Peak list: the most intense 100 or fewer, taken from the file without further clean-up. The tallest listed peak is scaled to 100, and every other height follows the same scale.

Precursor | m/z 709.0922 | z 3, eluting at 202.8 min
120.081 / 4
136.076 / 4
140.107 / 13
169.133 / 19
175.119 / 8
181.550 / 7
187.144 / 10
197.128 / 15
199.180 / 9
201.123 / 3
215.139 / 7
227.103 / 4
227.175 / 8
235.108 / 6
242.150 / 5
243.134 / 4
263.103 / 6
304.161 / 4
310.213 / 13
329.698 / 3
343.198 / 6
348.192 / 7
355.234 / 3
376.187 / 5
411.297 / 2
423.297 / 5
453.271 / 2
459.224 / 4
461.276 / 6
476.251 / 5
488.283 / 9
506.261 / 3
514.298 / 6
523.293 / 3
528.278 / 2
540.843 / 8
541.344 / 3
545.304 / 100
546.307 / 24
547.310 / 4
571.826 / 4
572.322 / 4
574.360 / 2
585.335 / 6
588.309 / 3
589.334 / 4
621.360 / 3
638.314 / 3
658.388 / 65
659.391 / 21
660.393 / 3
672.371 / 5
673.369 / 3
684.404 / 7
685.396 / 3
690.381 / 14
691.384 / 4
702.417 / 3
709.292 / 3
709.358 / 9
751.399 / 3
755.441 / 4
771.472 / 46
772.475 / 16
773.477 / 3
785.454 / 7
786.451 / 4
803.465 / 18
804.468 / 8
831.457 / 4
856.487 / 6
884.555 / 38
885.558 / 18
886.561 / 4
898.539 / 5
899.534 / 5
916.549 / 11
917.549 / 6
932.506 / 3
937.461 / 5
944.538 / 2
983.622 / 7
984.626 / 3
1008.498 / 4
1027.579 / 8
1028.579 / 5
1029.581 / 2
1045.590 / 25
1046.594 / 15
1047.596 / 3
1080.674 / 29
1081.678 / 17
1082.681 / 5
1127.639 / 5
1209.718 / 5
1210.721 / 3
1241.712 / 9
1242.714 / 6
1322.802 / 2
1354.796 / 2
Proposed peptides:
- TLQYK(prop)LLEPVLLLGK(prop)ER [90%]
Molecular formula: C100H169N23O27 | Calculated monoisotopic mass: 2124.2558 Da | Precursor mass error: -0.5 ppm | Intensity explained: 83% | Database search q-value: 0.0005 | Source protein: Small ribosomal subunit protein uS9 (RPS16, P62249) | Protein positions: 46-62 | Protein's organism: Homo sapiens | Neutral mass: 2124.255 Da
Fragment annotation: [(175.119, "y1 +R"), (304.161, "y2 +E"), (488.283, "y3 +K(prop)"), (545.304, "y4 +G"), (658.388, "y5 +L"), (329.698, "y5++"), (771.472, "y6 +L"), (884.555, "y7 +L"), (983.622, "y8 +V"), (1080.674, "y9 +P"), (540.843, "y9++"), (1209.718, "y10 +E"), (1322.802, "y11 +L"), (215.139, "b2 +TL"), (343.198, "b3 +Q"), (506.261, "b4 +Y"), (690.381, "b5 +K(prop)"), (803.465, "b6 +L"), (916.549, "b7 +L"), (1045.590, "b8 +E"), (571.826, "b9++ +P"), (1241.712, "b10 +V"), (621.360, "b10++"), (1354.796, "b11 +L"), (528.278, "y4-NH3"), (197.128, "b2-H2O"), (672.371, "b5-H2O"), (785.454, "b6-H2O"), (898.539, "b7-H2O"), (1027.579, "b8-H2O"), (514.298, "b8-H2O++"), (187.144, "a2"), (199.180, "int. LL-CO"), (227.103, "int. EP"), (227.175, "int. LL"), (242.150, "int. LQ"), (243.134, "int. LE"), (310.213, "int. PVL"), (348.192, "int. YK(prop)"), (355.234, "int. LGK(prop)"), (411.297, "int. K(prop)LL"), (423.297, "int. PVLL"), (453.271, "int. LLEP"), (461.276, "int. YK(prop)L"), (476.251, "int. QYK(prop)"), (574.360, "int. YK(prop)LL"), (589.334, "int. LQYK(prop)"), (136.076, "Imm-Y"), (541.344, "y9++ M+1"), (546.307, "y4 M+1"), (547.310, "y4 M+2"), (659.391, "y5 M+1"), (660.393, "y5 M+2"), (673.369, "b5-H2O M+1"), (691.384, "b5 M+1"), (772.475, "y6 M+1"), (773.477, "y6 M+2"), (786.451, "b6-H2O M+1"), (804.468, "b6 M+1"), (885.558, "y7 M+1"), (886.561, "y7 M+2"), (917.549, "b7 M+1"), (984.626, "y8 M+1"), (1028.579, "b8-H2O M+1"), (1029.581, "b8-H2O M+2"), (1046.594, "b8 M+1"), (1047.596, "b8 M+2"), (1081.678, "y9 M+1"), (1082.681, "y9 M+2"), (1210.721, "y10 M+1"), (1242.714, "b10 M+1")]

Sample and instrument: Species listed for the study: Escherichia coli and Homo sapiens. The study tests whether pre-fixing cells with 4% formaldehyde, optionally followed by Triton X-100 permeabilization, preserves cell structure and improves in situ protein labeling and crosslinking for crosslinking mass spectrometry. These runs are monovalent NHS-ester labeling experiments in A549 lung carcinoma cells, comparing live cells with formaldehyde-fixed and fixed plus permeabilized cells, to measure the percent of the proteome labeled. Conditions of this sample: strain: A549; material: cells; treatment: 4% formaldehyde fixation; dose: 1 mM labeling reagent; time: 30 min labeling; medium: Ham's F-12K with 10% FBS. Digestion enzyme: trypsin. Instrument: Orbitrap Eclipse; fragmentation: HCD.